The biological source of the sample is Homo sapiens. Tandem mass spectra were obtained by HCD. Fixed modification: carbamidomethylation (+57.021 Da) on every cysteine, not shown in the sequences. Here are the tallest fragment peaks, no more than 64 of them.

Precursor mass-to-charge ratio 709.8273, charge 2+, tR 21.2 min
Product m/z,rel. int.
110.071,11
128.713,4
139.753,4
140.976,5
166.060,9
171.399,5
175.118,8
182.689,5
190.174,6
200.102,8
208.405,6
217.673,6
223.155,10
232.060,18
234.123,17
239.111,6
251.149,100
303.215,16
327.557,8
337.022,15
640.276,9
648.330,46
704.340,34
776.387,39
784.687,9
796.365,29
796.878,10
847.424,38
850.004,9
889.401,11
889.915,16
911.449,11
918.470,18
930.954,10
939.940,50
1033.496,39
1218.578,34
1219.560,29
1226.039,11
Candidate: AQGQ(deam)DAAQSEEKR - 90%; alternatively AQ(deam)GQDAAQSEEKR - 5%
Same sequence; the site is what is uncertain.
Modified residues: deamidation on Q4; Elemental formula: C55H91N19O25; Precursor mass error: -2.3 ppm; Matched intensity: 34%; Precursor neutral mass: 1417.640 Da
Assigned peaks (best match): 175.12 -> y1, 200.10 -> b2, 239.11 -> b3-H2O, 303.22 -> y2, 648.33 -> y5, 776.39 -> y6, 847.42 -> y7, 918.47 -> y8, 1033.50 -> y9, 1219.56 -> y11